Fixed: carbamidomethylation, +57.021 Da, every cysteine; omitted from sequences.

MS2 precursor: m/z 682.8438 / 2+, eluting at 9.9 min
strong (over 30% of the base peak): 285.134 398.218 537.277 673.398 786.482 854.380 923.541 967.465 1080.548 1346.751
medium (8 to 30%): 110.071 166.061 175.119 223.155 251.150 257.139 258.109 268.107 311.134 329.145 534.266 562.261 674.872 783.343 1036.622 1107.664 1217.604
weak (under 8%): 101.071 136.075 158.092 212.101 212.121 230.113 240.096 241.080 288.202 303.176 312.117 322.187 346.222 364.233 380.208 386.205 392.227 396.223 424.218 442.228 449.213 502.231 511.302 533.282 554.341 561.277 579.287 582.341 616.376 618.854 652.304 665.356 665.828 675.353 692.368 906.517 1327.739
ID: FHLIAMDAYQR
Certainty: high, 99%
Chemical formula: C62H93N17O16S; Precursor error: +1.7 ppm; Explained intensity: 53%; Cleavages seen: 9 of 10; Residues whose order the peaks leave open: A8-Y9
What each peak is: 285.13 = b2 | 1080.55 = y9 | 967.47 = y8 | 398.22 = b3 | 854.38 = y7 | 537.28 = y4 | 110.07 = imm H | 257.14 = a2 | 251.15 = HL internal | 175.12 = y1 | 783.34 = y6 | 223.16 = HL-CO internal | 1217.60 = y10 | 652.30 = y5 | 380.21 = b3-H2O | 511.30 = b4 | 554.34 = a5 | 364.23 = HLI internal | 101.07 = imm Q | 449.21 = y3-NH3 | 136.08 = imm Y | 158.09 = y1-NH3 | 303.18 = y2 | 582.34 = b5

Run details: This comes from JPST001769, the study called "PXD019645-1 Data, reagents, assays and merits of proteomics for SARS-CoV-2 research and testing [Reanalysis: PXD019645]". Peptides were produced with trypsin as the protease. Measured on Orbitrap Fusion Lumos.